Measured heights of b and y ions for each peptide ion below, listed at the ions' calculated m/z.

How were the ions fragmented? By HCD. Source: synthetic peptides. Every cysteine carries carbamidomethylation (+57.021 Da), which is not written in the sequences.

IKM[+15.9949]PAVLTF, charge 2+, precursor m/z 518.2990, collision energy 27
166.086 70 y1
242.186 14 b2
267.134 100 y2
328.694 3 b6(2+)
380.218 8 y3
385.236 10 b7(2+)
389.222 9 b3
435.760 18 b8(2+)
479.286 2 y4
557.312 7 b5
647.376 7 y6
656.380 43 b6
769.464 69 b7
794.412 4 y7
870.512 30 b8
922.507 6 y8

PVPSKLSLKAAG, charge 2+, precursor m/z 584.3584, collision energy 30
147.076 1 y2
197.128 30 b2
218.114 2 y3
346.208 2 y4
394.255 3 y8(2+)
437.771 2 y9(2+)
459.293 1 y5
486.298 100 y10(2+)
511.324 2 b10(2+)
535.832 5 y11(2+)
546.325 5 y6
546.842 2 b11(2+)
659.409 4 y7
787.504 2 y8
874.536 3 y9
971.588 40 y10

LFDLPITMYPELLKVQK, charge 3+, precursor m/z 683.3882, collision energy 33
147.113 6 y1
261.160 31 b2
275.171 6 y2
374.240 8 y3
376.187 100 b3
477.803 18 y8(2+)
489.271 4 b4
502.335 14 y4
559.334 8 y9(2+)
586.324 1 b5
615.419 9 y5
675.378 14 y11(2+)
728.503 9 y6
731.921 4 y12(2+)
780.447 37 y13(2+)
836.989 5 y14(2+)
894.502 3 y15(2+)
931.496 2 b8
954.598 86 y8
1117.662 28 y9
1248.702 12 y10
1349.750 25 y11
1462.834 4 y12
1559.887 1 y13

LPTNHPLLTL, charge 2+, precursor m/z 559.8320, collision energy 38
132.102 44 y1
211.144 50 b2
233.150 100 y2
282.150 3 b5(2+)
312.192 4 b3
330.677 61 b6(2+)
346.234 5 y3
387.219 39 b7(2+)
426.235 7 b4
443.761 2 b8(2+)
494.285 10 b9(2+)
503.290 3 y9(2+)
556.370 20 y5
563.294 94 b5
660.346 62 b6
693.429 4 y6
773.430 76 b7
807.472 3 y7
886.515 15 b8
908.520 8 y8
987.562 7 b9
1005.573 17 y9

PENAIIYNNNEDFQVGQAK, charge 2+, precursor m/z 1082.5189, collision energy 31
147.113 4 y1
218.150 11 y2
227.103 22 b2
341.146 45 b3
346.208 4 y3
403.230 40 y4
412.183 100 b4
502.298 20 y5
525.267 44 b5
630.357 11 y6
638.351 13 b6
777.425 15 y7
801.414 3 b7
820.389 1 y14(2+)
892.452 9 y8
915.457 2 b8
1135.538 7 y10
1249.581 10 y11
1363.624 17 y12
1387.612 2 b12
1526.687 23 y13
1639.771 16 y14
1752.855 3 y15
1823.892 2 y16

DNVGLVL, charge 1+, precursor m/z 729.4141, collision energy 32
230.077 77 b2
231.170 18 y2
329.146 34 b3
386.167 100 b4
499.251 42 b5
598.320 8 b6

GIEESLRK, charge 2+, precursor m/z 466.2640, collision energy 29
147.113 5 y1
171.113 56 b2
252.169 1 y4(2+)
300.155 10 b3
303.214 5 y2
316.690 3 y5(2+)
381.211 50 y6(2+)
416.298 7 y3
429.198 2 b4
437.753 12 y7(2+)
503.330 34 y4
632.373 47 y5
761.415 100 y6
785.415 4 b7

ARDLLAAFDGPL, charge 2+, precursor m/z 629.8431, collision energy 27
229.155 100 y2
286.176 37 y3
343.172 2 b3
356.211 2 b7(2+)
401.203 12 y4
429.745 2 b8(2+)
456.257 5 b4
515.769 3 b10(2+)
548.271 13 y5
564.296 2 b11(2+)
569.341 19 b5
619.309 7 y6
640.378 27 b6
690.346 5 y7
711.415 42 b7
803.430 1 y8
858.483 30 b8
973.510 33 b9
1030.532 61 b10
1031.541 42 y10